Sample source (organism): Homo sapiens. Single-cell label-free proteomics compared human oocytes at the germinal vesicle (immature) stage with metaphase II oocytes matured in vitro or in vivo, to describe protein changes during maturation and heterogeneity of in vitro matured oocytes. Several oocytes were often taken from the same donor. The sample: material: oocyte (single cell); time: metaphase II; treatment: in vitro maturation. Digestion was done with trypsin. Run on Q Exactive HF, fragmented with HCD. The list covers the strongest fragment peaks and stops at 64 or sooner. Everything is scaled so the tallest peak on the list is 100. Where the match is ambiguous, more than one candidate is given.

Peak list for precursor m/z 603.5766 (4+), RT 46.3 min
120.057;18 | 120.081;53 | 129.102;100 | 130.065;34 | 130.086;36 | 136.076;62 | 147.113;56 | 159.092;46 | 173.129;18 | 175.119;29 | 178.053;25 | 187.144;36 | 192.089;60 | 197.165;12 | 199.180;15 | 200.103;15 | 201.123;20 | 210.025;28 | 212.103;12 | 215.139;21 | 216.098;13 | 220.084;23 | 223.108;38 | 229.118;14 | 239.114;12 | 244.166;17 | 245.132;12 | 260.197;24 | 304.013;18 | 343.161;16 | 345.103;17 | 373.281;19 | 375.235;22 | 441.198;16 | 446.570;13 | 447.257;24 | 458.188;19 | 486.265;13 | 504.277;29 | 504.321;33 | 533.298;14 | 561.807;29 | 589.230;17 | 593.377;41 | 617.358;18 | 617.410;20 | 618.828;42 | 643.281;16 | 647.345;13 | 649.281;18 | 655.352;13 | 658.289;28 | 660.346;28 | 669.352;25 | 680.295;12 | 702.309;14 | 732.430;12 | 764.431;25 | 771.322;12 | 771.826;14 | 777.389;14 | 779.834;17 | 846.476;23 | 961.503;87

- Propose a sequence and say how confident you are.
  KIITHPNFNGNTLDNDIMLIK (0.99)

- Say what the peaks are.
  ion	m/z
y1 +K	147.113
y2 +I	260.197
y3 +L	373.281
y3 2+	187.144
y4 +M	504.321
y5 +I	617.410
y6 +D	732.430
y7 +N	846.476
y8 +D	961.503
b5	593.377
b9 2+	533.298
b10 2+ +G	561.807
b11 2+ +N	618.828
b12 2+ +T	669.352
b12 3+	446.570
y1-H2O	129.102
y1-NH3	130.086
b12-H2O 2+	660.346
int LDN	343.161
int DND	345.103
int LDND	458.188
immonium F	120.081

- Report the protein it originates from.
  Trypsin (P00761, Sus scrofa), residues 77 to 97.

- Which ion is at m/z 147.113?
  m/z 147.113 corresponds to y1, i.e. the last residue (K), charge 1+.

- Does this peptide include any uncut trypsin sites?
  Yes, 1; the enzyme did not cut after K1.

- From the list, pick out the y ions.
  y1, y2, y3, y4, y5, y6, y7 and y8.